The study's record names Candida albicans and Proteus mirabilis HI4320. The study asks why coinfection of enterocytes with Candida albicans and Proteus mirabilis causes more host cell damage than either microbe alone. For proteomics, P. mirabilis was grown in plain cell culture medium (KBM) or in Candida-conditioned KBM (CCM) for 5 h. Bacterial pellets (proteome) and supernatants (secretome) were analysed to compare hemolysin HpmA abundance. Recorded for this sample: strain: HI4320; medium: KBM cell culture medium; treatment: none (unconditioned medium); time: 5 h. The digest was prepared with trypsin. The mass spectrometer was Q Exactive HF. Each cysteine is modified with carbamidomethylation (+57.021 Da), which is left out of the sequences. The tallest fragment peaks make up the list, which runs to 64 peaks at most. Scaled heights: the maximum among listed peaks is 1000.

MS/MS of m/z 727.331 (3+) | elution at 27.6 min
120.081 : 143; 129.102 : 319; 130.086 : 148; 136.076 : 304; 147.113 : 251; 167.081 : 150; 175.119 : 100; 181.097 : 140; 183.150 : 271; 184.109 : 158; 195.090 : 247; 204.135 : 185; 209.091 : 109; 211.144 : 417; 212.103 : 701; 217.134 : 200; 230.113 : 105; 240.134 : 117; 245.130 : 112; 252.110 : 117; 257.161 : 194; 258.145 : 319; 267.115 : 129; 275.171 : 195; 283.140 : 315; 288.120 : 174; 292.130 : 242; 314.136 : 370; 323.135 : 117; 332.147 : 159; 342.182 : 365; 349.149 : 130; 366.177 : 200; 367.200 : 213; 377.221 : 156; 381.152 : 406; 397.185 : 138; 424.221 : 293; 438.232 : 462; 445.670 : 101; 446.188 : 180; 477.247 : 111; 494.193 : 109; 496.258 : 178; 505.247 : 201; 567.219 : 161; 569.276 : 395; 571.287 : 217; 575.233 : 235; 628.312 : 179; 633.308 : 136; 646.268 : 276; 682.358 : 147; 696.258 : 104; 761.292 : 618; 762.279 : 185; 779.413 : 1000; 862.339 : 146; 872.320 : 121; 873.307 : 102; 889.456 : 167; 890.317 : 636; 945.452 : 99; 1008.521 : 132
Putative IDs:
1) HGHNEADEPNATQPLMYQK, very strong, 99%
Chemical formula: C92H138N28O32S; Explained intensity: 68%; Bond coverage: 15 of 18; Species: Proteus mirabilis; Observed mass: 2178.971 Da
Labelled peaks: 129.102: y(1)-H2O+; 130.086: y(1)-NH3+; 136.076: immonium Y; 147.113: y(1)+; 183.150: int(PL-CO); 184.109: int(PN-CO); 195.090: b(2)+; 211.144: int(PL); 212.103: int(PN); 230.113: int(TQ); 245.130: int(LM); 252.110: int(HN); 257.161: y(2)-H2O+; 258.145: y(2)-NH3+; 275.171: y(2)+; 283.140: int(PNA); 288.120: b(5)++; 292.130: int(YQ); 314.136: b(3)-H2O+; 332.147: b(3)+; 342.182: int(PLM); 381.152: b(7)++; 438.232: y(3)+; 445.670: b(8)++; 446.188: b(4)+; 494.193: b(9)++; 505.247: int(PLMY); 569.276: y(4)+; 575.233: b(5)+; 633.308: int(PLMYQ); 646.268: b(6)+; 682.358: y(5)+; 761.292: b(7)+; 779.413: y(6)+; 872.320: b(8)-H2O+; 873.307: b(8)-NH3+; 1008.521: y(8)+